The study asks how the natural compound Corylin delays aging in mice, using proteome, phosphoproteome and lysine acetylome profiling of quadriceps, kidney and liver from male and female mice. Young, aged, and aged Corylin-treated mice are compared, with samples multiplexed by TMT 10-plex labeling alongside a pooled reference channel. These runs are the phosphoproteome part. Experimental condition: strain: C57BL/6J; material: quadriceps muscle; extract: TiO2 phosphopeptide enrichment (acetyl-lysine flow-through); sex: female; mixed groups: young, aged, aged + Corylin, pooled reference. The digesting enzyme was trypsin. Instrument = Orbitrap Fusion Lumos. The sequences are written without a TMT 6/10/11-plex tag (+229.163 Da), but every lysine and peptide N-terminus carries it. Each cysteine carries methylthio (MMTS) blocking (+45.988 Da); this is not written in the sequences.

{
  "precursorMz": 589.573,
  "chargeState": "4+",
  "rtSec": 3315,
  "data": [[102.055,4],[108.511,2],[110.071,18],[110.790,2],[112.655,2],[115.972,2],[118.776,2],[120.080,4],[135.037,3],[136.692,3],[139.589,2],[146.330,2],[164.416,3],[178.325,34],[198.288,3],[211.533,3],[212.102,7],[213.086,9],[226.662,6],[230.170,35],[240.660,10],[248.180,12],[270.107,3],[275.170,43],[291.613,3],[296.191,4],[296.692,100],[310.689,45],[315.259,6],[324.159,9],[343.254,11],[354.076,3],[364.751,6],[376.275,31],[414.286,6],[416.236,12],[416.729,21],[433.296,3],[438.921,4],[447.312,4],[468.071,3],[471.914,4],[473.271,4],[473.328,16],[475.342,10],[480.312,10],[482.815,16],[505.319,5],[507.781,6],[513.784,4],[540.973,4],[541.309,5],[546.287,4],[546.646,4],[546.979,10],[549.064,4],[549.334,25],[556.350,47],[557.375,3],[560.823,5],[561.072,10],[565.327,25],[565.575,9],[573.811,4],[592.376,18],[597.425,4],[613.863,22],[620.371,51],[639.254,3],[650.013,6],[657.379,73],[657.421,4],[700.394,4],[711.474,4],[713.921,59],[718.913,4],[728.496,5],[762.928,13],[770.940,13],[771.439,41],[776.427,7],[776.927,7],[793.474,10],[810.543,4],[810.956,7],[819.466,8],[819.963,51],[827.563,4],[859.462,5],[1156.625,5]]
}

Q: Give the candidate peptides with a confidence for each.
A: LHS(ph)APNLSDFHVVRPK - 99%

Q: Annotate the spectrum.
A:
immonium H: 110.07
immonium F: 120.08
internal PN: 212.10
tag ion: 230.17
b2^2: 240.66
b3-H3PO4^2: 275.17
b4-H3PO4^2: 310.69
a1: 315.26
b3^2: 324.16
b1: 343.25
y4^2: 364.75
y1: 376.28
y5^2: 414.29
b6-H3PO4^2: 416.24
y2: 473.33
b2: 480.31
y6^2: 482.82
y12^3: 546.65
b3-H3PO4: 549.33
y7^2: 556.35
b9-H3PO4^2: 573.81
y8^2: 613.86
b4-H3PO4: 620.37
y9^2: 657.38
y4-NH3: 711.47
y10^2: 713.92
y4: 728.50
y11^2: 770.94
y5-NH3: 810.54
y12-NH3^2: 810.96
y12^2: 819.47
y5: 827.56

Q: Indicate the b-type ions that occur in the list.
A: b1, b2 and b3.

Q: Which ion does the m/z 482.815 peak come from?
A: Assignment for m/z 482.815: y6^2, i.e. the last 6 residues (HVVRPK), charge 2+.